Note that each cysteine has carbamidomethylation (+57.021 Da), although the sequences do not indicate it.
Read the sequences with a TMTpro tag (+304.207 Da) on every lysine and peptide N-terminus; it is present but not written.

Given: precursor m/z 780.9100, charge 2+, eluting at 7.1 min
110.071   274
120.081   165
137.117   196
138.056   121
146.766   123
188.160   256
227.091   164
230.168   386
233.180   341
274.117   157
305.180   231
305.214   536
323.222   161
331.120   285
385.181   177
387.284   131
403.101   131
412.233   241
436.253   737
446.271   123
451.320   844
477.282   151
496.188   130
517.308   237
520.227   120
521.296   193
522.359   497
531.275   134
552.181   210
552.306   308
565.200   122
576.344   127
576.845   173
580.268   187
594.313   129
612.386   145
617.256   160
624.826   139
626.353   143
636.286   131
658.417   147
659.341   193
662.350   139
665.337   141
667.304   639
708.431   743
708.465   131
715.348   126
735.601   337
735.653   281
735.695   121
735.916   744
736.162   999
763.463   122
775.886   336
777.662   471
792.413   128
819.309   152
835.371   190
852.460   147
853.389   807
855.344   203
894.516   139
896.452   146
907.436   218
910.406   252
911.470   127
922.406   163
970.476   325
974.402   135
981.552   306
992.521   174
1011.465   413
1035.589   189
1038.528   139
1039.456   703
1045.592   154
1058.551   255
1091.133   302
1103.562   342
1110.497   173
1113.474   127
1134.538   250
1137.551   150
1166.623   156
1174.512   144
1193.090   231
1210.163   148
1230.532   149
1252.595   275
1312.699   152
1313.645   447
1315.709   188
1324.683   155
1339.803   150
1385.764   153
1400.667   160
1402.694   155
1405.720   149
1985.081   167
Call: CDSWWAK [0.98]
Precursor mass error: +0.2 ppm
Backbone bonds with an ion: 5 of 6
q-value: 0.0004
Protein match: DNA-dependent protein kinase catalytic subunit (PRKDC, P78527)
Residues: 1629-1635
Species: Homo sapiens
Residues the ladder does not order: C1-D2
Labelled peaks: 305.214 = intact tag, 451.320 = y1+, 522.359 = y2+, 580.268 = b2+, 667.304 = b3+, 708.431 = y3+, 835.371 = b4-H2O+, 853.389 = b4+, 894.516 = y4+, 981.552 = y5+, 1011.465 = a5+, 1039.456 = b5+, 1110.497 = b6+

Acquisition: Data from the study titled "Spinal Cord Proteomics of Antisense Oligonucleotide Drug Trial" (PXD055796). Taxonomy: Homo sapiens. The sample: run type: fraction series; material: spinal cord tissue; extract: high-pH reversed-phase peptide fraction; fraction: 05. Digestion of the proteins employed trypsin. Fragment spectra were generated by HCD and measured on Orbitrap Astral.